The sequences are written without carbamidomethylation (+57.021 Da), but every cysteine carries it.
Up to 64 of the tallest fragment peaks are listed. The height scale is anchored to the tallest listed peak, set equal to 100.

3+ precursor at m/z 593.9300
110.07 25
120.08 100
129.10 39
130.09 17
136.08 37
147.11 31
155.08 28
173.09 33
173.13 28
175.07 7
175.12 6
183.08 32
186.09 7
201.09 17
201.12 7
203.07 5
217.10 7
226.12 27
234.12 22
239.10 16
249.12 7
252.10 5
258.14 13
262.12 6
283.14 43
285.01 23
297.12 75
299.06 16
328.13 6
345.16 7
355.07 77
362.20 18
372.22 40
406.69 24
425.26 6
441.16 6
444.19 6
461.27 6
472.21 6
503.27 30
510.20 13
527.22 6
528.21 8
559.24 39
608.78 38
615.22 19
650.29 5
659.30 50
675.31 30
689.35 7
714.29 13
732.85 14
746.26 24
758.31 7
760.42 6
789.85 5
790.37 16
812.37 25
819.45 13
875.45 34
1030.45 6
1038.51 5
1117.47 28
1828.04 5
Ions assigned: Imm-H (110.07); Imm-F (120.08); y1-H2O (129.10); y1-NH3 (130.09); y1 (147.11); a2 (173.09); int TV-CO (173.13); int SS (175.07); b2-H2O (183.08); int AN (186.09); b2 (201.09); int TV (201.12); int PQ (226.12); int NF-CO (234.12); int FT (249.12); y2-NH3 (258.14); int NF (262.12); b3-H2O (297.12); y3 (372.22); y7^2 (406.69); int MHGD (441.16); b4-H2O (444.19); y8^2 (472.21); y4 (503.27); y10^2 (559.24); y11^2 (608.78); y12-H2O^2 (650.29); y12^2 (659.30); y6 (675.31); y14^2 (789.85); y7 (812.37); y9 (1030.45); y10 (1117.47)
Proposed sequence: EANFTVSSMHGDMPQK isolated at M+1 - highly likely, 90%
PTMs: none | Elemental formula: C74H115N21O26S2 | Calculated monoisotopic mass: 1777.7764 Da | Backbone bonds with an ion: 11 of 15 | Observed mass: 1778.768 Da (M+1 peak)

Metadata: The sample was sourced from Homo sapiens. Digestion protease: trypsin. Fragment ions were generated by HCD.